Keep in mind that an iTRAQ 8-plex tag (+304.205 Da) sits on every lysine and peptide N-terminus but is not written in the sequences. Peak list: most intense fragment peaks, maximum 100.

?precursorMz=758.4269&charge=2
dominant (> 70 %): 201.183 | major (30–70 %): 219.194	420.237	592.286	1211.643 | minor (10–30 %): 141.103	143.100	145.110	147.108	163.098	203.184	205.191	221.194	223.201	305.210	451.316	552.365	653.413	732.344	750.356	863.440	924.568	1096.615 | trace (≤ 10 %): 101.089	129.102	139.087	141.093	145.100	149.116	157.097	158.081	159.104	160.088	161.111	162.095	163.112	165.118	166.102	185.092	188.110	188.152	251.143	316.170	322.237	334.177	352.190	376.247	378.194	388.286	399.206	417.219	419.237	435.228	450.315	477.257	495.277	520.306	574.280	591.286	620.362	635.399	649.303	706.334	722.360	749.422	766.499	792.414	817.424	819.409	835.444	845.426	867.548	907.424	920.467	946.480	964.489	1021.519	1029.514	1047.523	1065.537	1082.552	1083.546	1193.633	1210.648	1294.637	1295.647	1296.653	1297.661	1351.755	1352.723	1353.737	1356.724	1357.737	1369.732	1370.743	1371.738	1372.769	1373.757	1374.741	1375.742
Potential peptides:
1. DGDGTITTK - firm, 99%
Modifications: only the fixed ones
Chemical formula: C50[13C]14H110N16[15N]2O23
Theoretical neutral mass: 1514.8402 Da
Matched intensity: 35%
Organism: Acanthochromis polyacanthus
Neutral mass: 1514.839 Da
Stretches of unproven order: none
Fragment ions:
305.21  tag ion
420.24  b1
451.32  y1
477.26  b2
520.31  y7 2+
552.37  y2
574.28  b3-H2O
592.29  b3
635.40  y3-H2O
649.30  b4
653.41  y3
722.36  a5
732.34  b5-H2O
749.42  precursor-H2O 2+
750.36  b5
766.50  y4
835.44  a6
845.43  b6-H2O
863.44  b6
867.55  y5
924.57  y6
946.48  b7-H2O
964.49  b7
1047.52  b8-H2O
1065.54  b8
1096.62  y8

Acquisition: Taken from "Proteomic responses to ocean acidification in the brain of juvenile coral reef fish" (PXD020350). Sample origin: Acanthochromis polyacanthus. Sample details: material: whole brain; time: juvenile, 5 weeks old; extract: protein, tryptic peptides, SCX fractionated; mixed channels: control and elevated CO2 (short-term, long-term, inter-generational) for sensitive and tolerant parental phenotypes. Protease used: trypsin. MS used: Q Exactive HF.